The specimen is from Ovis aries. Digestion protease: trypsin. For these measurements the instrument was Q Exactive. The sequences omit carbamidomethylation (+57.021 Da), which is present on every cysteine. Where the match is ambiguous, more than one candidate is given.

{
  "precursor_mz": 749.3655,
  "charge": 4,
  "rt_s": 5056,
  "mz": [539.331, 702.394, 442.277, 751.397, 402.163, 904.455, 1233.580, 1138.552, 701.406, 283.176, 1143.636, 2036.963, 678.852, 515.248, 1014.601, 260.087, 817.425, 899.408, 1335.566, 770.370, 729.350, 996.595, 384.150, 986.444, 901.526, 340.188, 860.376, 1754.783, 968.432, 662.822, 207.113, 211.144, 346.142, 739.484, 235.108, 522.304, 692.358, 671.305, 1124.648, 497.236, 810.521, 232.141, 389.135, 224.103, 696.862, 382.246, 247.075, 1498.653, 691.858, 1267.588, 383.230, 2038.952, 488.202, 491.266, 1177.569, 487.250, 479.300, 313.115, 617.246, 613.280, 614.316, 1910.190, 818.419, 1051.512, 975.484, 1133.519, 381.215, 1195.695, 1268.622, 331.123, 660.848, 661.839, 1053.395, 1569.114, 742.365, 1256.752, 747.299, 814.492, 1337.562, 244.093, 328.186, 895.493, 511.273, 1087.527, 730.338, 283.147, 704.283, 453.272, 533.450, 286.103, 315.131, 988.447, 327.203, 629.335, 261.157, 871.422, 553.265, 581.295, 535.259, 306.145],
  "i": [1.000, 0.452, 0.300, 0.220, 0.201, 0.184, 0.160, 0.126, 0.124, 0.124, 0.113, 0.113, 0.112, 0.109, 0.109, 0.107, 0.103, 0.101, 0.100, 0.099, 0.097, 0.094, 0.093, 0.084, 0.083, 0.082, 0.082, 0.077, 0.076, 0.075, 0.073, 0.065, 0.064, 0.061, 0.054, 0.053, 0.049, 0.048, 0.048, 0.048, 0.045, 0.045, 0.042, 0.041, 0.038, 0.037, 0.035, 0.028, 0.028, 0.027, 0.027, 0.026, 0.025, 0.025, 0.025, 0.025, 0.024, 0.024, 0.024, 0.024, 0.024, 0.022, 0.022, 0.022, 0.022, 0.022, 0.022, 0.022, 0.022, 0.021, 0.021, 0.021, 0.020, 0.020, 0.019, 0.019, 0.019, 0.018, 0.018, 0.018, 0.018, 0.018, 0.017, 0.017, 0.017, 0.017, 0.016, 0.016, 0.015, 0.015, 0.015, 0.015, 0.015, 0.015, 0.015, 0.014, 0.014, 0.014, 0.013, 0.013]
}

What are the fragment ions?
internal-SF-28 (207.113), internal-PL (211.144), y2 (232.141), internal-SF (235.108), internal-GDA (244.093), internal-DM (247.075), b3 (260.087), internal-PGK (283.176), b4-18 (313.115), internal-GDAA (315.131), internal-IVD (328.186), b4 (331.123), internal-VDM (346.142), internal-VPGK (382.246), b5-18 (384.150), b5 (402.163), y4 (442.277), a6 (487.250), internal-PMCV (488.202), b6-18 (497.236), internal-PGKPM (511.273), b6 (515.248), y5-17 (522.304), y5 (539.331), b7 (614.316), internal-PGKPMC (671.305), y6 (702.394), b8 (729.350), y7 (817.425), b9 (860.376), y8 (904.455), y9 (1051.512), y10 (1138.552)

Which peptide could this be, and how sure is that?
SGDAAIVDMVPGKPMCVKSFSDYPPLGR [0.99]